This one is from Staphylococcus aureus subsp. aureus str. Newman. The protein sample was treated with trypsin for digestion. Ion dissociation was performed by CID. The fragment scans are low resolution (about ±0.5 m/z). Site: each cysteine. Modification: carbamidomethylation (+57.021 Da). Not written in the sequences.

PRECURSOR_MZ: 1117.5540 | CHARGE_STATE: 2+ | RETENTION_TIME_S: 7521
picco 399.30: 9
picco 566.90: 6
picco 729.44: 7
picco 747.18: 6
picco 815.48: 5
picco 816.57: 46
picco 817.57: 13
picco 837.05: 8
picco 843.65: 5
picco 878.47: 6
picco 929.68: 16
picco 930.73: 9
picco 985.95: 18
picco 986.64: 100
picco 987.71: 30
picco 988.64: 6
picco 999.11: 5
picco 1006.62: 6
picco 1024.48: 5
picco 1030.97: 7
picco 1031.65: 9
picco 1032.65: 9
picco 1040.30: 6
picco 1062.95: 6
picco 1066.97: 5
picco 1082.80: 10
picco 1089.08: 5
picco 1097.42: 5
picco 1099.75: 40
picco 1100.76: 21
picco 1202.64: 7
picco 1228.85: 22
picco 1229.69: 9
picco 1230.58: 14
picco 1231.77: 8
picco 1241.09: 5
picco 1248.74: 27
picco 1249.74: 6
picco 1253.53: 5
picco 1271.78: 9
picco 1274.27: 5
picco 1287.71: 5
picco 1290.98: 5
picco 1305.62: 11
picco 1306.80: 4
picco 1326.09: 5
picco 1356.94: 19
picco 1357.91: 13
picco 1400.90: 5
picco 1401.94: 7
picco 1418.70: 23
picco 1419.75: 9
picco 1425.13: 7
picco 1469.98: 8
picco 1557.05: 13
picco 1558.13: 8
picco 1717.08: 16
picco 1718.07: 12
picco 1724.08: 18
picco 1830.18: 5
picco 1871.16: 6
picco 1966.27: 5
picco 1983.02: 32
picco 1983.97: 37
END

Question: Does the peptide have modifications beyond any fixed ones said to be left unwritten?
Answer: Yes - a heavy SILAC label on K20.

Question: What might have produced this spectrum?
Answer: SEGMICSLQEIGISSNYIPK[+8.0142]
How sure: confident

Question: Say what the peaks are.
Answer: y9+ 986.64, y7+ 816.57, y10+ 1099.75, b18+ 13C 1983.97, b18+ 1983.02, y9+ 13C 987.71, b11+ 1248.74, b13+ 1418.70, y11+ 1228.85, y10+ 13C 1100.76, y12+ 1356.94, y15+ 1717.08, y8+ 929.68, b11-H2O+ 1230.58, y12+ 13C 1357.91, y7+ 13C 817.57, y14+ 1557.05, y15+ 13C 1718.07, b12+ 1305.62, y10-NH3+ 1082.80, y8+ 13C 930.73, b13+ 13C 1419.75, y11+ 13C 1229.69, y13+ 1469.98, y14+ 13C 1558.13, y6+ 729.44, b9+ 1006.62, b11+ 13C 1249.74, b8+ 878.47, b12-H2O+ 1287.71, b13-H2O+ 1400.90, y16+ 1830.18, b12+ 13C 1306.80

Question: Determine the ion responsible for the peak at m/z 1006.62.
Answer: Peak at m/z 1006.62, assigned b9+: the first 9 residues (SEGMICSLQ), charge 1+.